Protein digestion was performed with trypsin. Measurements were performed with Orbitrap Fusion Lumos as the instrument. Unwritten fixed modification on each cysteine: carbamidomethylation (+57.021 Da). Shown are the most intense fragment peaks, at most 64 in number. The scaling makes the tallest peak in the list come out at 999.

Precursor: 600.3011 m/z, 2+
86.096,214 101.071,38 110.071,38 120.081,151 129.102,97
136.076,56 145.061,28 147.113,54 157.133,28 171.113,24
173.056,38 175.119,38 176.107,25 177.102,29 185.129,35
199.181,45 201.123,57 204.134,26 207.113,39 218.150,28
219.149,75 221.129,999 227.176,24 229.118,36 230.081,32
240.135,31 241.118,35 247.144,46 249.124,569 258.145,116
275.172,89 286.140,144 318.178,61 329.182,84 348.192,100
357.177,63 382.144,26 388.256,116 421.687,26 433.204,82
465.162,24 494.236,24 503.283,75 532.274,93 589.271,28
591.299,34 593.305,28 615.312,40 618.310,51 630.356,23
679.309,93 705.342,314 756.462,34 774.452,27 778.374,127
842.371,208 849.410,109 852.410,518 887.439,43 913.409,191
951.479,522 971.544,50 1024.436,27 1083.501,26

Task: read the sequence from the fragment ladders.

A precursor at m/z 600.3011 with charge 2+ means a neutral mass of 1198.588 Da.

For the y series, read from the C-terminus and start from water plus a proton (19.018):
y1 147.113: +128.095 = K
y2 218.150: +71.037 = A
y3 275.172: +57.022 = G
y4 388.256: +113.084 = L/I
y5 503.283: +115.027 = D
y6 618.310: +115.027 = D
y7 705.342: +87.032 = S
y8 852.410: +147.068 = F
y9 951.479: +99.069 = V
Step from the last y ion to MH+: 248.12 = tentatively F + T, order unknown

We read the b series from the N-terminus, starting from a proton (1.007):
b2 249.124: +248.117 = tentatively F + T, order unknown
b3 348.192: +99.068 = V

Result: <gap 248.117>VFSDDLGAK, incomplete where a mass is shown. Leu and Ile weigh the same, so both are written L.

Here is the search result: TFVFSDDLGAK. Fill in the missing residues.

- TF: calculated 248.116, observed 248.117
The peptide's calculated mass is 1198.587 Da.

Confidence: almost certain, 99%
Marked peaks: imm(L/I) = 86.096; imm(F) = 120.081; y1-18 = 129.102; y1 = 147.113; int(LG) = 171.113; y2-17 = 201.123; y2 = 218.150; int(FV-28) = 219.149; a2 = 221.129; int(DL) = 229.118; int(FV) = 247.144; b2 = 249.124; y3-17 = 258.145; y3 = 275.172; int(DLG) = 286.140; b3 = 348.192; int(DLGA) = 357.177; y4 = 388.256; int(FSDD) = 465.162; y5 = 503.283; parent-18(2+) = 591.299; y6 = 618.310; b6-18 = 679.309; y7 = 705.342; y8 = 852.410; y9 = 951.479